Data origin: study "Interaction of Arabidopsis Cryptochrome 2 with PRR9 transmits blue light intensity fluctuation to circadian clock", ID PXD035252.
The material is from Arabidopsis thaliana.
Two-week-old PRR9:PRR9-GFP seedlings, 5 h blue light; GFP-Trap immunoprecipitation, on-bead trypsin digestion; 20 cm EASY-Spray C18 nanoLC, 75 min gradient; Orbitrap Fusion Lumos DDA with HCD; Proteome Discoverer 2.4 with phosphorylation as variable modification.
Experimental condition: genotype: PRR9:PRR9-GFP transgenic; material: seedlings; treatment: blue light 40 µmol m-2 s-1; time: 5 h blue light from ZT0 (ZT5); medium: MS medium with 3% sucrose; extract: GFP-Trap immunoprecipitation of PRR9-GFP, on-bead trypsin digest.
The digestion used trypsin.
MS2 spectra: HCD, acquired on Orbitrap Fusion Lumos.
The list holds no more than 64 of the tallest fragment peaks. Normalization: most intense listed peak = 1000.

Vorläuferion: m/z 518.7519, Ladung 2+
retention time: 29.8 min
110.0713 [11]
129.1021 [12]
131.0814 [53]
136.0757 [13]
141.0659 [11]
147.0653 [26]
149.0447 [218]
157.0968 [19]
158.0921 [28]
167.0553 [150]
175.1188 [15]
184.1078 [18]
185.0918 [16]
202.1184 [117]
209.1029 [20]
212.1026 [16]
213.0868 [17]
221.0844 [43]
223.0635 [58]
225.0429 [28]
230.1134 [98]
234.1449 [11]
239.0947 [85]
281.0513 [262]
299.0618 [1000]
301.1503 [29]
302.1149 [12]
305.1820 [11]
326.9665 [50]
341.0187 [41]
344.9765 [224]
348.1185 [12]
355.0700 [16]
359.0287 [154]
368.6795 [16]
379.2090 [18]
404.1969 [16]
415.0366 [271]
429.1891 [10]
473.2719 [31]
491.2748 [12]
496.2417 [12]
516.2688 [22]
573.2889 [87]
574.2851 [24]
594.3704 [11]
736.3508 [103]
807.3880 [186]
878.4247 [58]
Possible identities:
1. (cam)-TAAYGHFGR [85%]
2. anything else [15%]
PTMs: carbamidomethylation on the N-terminus; Monoisotopic mass: 1035.4886 Da; Mass error: +0.6 ppm; Intensity explained: 24%; Backbone bonds with an ion: 7 of 8
Labelled peaks:
  110.0713 immonium H
  131.0814 a1+
  136.0757 immonium Y
  158.0921 y1-NH3+
  175.1188 y1+
  202.1184 a2+
  212.1026 b2-H2O+
  230.1134 b2+
  301.1503 b3+
  368.6795 y6++
  379.2090 y3+
  404.1969 y7++
  429.1891 int(AYGH)
  516.2688 y4+
  573.2889 y5+
  736.3508 y6+
  807.3880 y7+
  878.4247 y8+